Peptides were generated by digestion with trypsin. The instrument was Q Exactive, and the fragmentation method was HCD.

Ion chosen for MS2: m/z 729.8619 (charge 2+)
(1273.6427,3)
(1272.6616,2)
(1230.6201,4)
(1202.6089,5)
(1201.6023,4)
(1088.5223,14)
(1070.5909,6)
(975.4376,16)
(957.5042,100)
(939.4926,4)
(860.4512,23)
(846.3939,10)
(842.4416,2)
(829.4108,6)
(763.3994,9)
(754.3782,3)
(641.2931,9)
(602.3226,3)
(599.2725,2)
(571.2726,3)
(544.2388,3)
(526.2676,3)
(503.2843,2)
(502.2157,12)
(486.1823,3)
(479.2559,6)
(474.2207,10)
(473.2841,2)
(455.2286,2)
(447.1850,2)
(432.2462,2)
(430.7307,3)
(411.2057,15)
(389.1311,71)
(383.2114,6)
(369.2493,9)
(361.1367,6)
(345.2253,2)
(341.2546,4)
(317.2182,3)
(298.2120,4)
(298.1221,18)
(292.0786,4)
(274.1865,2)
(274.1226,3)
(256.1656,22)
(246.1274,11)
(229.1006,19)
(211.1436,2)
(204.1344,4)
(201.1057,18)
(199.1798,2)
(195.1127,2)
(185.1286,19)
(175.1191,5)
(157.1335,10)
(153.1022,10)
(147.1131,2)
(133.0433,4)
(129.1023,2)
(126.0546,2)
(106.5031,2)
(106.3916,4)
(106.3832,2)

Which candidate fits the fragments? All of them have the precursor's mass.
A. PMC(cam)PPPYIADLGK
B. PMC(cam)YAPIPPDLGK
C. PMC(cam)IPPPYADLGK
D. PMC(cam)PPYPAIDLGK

Choice C, PMC(cam)IPPPYADLGK.

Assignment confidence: 99%
Ions assigned:
- y1 +K, 147.11
- y2 +G, 204.13
- y3 +L, 317.22
- y4 +D, 432.25
- y5 +A, 503.28
- y7 +PY, 763.40
- y8 +P, 860.45
- y8²⁺, 430.73
- y9 +P, 957.50
- y9²⁺, 479.26
- y10 +I, 1070.59
- y11 +C(cam), 1230.62
- b2 +PM, 229.10
- b3 +C(cam), 389.13
- b4 +I, 502.22
- b5 +P, 599.27
- y1-H2O, 129.10
- y8-H2O, 842.44
- y9-H2O, 939.49
- a2, 201.11
- a3, 361.14
- a4, 474.22
- a5, 571.27
- PP internal, 195.11
- IP internal, 211.14
- C(cam)I-CO internal, 246.13
- C(cam)I internal, 274.12
- MC(cam) internal, 292.08
- PYAD internal, 447.19
- PPPY internal, 455.23
- PPPYA internal, 526.27
- PPYAD internal, 544.24
- PPPYAD internal, 641.29
- imm C(cam), 133.04